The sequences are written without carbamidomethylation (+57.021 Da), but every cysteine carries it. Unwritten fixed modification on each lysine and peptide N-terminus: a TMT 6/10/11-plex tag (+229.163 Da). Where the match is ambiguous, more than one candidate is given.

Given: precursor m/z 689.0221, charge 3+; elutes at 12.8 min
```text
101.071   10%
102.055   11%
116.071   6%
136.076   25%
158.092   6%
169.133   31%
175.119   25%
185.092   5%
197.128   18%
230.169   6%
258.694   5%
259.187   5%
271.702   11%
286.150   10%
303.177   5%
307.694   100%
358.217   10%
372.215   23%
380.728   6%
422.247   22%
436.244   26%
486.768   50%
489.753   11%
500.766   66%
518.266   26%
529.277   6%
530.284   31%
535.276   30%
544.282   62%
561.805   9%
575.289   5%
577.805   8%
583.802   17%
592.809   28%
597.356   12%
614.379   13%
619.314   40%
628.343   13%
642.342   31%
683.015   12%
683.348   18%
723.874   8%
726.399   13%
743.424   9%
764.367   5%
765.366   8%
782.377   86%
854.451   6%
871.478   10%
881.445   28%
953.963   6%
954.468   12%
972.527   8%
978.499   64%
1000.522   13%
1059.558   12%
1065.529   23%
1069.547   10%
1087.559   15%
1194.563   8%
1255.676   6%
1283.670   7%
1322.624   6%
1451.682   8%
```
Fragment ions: y1+ (175.119), y2+ (303.177), y4+ (518.266), y5+ (619.314), y6+ (782.377), y7+ (881.445), y8+ (978.499), y8++ (489.753), y9+ (1065.529), y10+ (1194.563), y11+ (1322.624), y12+ (1451.682), b3+ (614.379), b3++ (307.694), b4+ (743.424), b4++ (372.215), b5+ (871.478), b5++ (436.244), b6+ (1000.522), b6++ (500.766), b7+ (1087.559), b7++ (544.282), b8++ (592.809), b9+ (1283.670), b9++ (642.342), b10++ (723.874), y1-NH3+ (158.092), y2-NH3+ (286.150), y6-H2O+ (764.367), b3-NH3+ (597.356), b4-NH3+ (726.399), b5-NH3+ (854.451), b7-H2O+ (1069.547), b7-H2O++ (535.276), b8-H2O++ (583.802), a6+ (972.527), a7+ (1059.558), a9+ (1255.676), precursor-H2O+++ (683.015), precursor-NH3+++ (683.348), internal PV-CO (169.133), internal SP (185.092), internal PV (197.128), Imm-Q (101.071), Imm-E (102.055), Imm-Y (136.076), intact tag (230.169)
Possible peptides:
  RLDEQESPVYTSQQR [high, 99%]
PTMs: only the fixed ones; Explained intensity: 83%; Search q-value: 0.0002; Protein: Paired amphipathic helix protein Sin3a (SIN3A, E1BX21); Residues the ladder does not order: R1-D3, S12-Q13

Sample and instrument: Organism of origin: Gallus gallus. Protease for the digest: trypsin. Fragment spectra were generated by HCD and measured on Q Exactive Plus.